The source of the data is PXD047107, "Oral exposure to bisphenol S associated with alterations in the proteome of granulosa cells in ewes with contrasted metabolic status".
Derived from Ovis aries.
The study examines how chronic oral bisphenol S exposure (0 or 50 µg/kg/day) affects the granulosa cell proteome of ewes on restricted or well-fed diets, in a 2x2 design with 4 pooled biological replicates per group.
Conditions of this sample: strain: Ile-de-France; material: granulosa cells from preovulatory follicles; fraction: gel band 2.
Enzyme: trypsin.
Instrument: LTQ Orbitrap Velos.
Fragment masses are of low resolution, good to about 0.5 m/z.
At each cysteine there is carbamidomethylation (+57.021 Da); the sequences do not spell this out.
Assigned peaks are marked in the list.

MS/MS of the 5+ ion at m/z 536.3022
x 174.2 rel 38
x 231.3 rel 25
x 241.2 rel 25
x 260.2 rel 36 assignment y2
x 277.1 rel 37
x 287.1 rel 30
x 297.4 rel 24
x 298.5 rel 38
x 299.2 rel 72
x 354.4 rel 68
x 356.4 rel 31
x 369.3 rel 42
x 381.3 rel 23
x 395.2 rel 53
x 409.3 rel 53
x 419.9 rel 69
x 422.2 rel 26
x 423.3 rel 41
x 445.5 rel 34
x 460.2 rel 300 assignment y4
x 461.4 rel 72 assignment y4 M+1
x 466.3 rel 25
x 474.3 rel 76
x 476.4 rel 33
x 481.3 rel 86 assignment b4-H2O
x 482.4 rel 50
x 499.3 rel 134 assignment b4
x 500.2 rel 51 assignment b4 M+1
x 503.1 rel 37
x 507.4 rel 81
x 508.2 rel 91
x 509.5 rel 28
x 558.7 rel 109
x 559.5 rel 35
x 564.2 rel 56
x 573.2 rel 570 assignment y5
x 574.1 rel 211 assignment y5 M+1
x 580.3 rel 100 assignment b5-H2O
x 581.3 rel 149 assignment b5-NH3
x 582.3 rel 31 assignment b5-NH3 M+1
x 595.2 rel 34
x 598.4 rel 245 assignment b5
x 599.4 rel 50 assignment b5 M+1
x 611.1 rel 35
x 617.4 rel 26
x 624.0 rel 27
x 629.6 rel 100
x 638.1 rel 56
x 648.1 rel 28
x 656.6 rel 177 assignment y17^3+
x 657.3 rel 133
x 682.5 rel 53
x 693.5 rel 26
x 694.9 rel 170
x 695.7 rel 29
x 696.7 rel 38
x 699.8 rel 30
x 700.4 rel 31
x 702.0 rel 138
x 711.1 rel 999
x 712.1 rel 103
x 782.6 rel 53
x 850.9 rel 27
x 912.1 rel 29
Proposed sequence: QLEQVIAINLLPSRDTQYLSLIK, carrying a sodium ion in place of a proton (+21.982 Da) at an undetermined site
Confidence: fairly high
Neutral mass: 2676.475 Da